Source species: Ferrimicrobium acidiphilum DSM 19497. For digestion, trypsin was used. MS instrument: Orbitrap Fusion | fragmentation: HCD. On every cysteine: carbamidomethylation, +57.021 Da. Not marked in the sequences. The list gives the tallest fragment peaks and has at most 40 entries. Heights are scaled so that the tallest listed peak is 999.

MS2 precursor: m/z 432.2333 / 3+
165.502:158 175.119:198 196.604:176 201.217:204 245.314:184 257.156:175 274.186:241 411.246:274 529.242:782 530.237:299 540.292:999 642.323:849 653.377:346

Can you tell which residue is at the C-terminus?
Arginine, i.e. R.

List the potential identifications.
  ERDQLLEHVR | high

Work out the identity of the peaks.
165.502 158 unassigned
175.119 198 y1
196.604 176 unassigned
201.217 204 unassigned
245.314 184 unassigned
257.156 175 y2-NH3
274.186 241 y2
411.246 274 y3
529.242 782 b4
530.237 299 unassigned
540.292 999 y4
642.323 849 b5
653.377 346 y5